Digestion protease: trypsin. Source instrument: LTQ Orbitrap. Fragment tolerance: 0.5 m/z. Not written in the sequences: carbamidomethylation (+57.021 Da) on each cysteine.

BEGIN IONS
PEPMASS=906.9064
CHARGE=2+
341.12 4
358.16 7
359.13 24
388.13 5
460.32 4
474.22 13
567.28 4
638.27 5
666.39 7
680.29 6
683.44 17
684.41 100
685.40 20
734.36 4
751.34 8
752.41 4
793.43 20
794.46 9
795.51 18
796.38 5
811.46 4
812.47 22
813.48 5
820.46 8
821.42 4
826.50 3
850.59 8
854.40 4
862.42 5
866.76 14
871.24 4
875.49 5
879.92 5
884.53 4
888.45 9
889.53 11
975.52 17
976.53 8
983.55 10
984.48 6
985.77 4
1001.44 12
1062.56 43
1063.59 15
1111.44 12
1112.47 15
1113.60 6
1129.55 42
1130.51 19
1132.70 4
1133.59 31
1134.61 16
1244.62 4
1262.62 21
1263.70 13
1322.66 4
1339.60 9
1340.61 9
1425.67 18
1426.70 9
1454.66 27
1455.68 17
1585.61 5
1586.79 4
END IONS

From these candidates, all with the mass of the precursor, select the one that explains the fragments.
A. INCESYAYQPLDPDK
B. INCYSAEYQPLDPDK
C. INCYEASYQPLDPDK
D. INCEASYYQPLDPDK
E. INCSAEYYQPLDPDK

Chosen: C (INCYEASYQPLDPDK). b and y ions matched to peaks: 14 for A, 16 for B, 20 for C, 14 for D and 14 for E.

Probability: 0.99
Ion assignments:
- y3, 359.13
- b3, 388.13
- y4, 474.22
- y10++, 567.28
- y6-H2O, 666.39
- b5, 680.29
- y6, 684.41
- y6 iso1, 685.40
- b6-NH3, 734.36
- b6, 751.34
- b6 iso1, 752.41
- y13++, 793.43
- y7-NH3, 795.51
- y7-NH3 iso1, 796.38
- y7, 812.47
- y7 iso1, 813.48
- b7-H2O, 820.46
- y14++, 850.59
- y8, 975.52
- y8 iso1, 976.53
- b8, 1001.44
- y9, 1062.56
- y9 iso1, 1063.59
- b9-H2O, 1111.44
- b9-NH3, 1112.47
- b9-NH3 iso1, 1113.60
- b9, 1129.55
- b9 iso1, 1130.51
- y10, 1133.59
- y10 iso1, 1134.61
- y11-H2O, 1244.62
- y11, 1262.62
- y11 iso1, 1263.70
- b11-NH3, 1322.66
- b11, 1339.60
- b11 iso1, 1340.61
- y12, 1425.67
- y12 iso1, 1426.70
- b12, 1454.66
- b12 iso1, 1455.68
- y13, 1585.61
- y13 iso1, 1586.79